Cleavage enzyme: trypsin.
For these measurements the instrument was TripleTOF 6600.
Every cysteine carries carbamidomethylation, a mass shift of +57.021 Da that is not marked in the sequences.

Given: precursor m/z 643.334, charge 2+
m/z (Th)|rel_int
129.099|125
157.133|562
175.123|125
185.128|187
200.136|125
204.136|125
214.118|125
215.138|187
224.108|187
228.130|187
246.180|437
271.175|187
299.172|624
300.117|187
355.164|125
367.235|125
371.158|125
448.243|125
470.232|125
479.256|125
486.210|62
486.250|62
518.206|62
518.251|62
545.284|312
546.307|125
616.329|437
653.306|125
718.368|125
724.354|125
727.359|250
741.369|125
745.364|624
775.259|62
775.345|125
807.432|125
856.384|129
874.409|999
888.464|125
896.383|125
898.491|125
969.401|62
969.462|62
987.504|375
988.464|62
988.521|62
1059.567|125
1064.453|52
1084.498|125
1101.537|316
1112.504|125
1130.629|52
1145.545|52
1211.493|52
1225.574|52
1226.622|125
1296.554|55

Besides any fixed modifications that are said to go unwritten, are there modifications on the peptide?
No.

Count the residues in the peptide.
Residues: 12.

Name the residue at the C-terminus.
Lysine, i.e. K.

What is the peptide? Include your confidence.
  ALNIEEAPSDVK | 99%

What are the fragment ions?
a2 at 157.13 | b2 at 185.13 | y2 at 246.18 | a3 at 271.18 | b3 at 299.17 | internal PSD at 300.12 | y4 at 448.24 | y5 at 545.28 | y6 at 616.33 | b6-17 at 653.31 | b7-17 at 724.35 | y7-18 at 727.36 | b7 at 741.37 | y7 at 745.36 | y8 at 874.41 | y9 at 987.50 | y10-17 at 1084.50 | y10 at 1101.54

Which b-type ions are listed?
b2, b3 and b7.

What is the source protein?
Glutaredoxin-dependent peroxiredoxin (LOC101493242, A0A3Q7K7E0), residues 174 to 185.

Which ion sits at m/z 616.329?
At m/z 616.329: y6, corresponding to the last 6 residues (APSDVK), charge 1+.

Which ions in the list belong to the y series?
y2, y4, y5, y6, y7, y8, y9 and y10.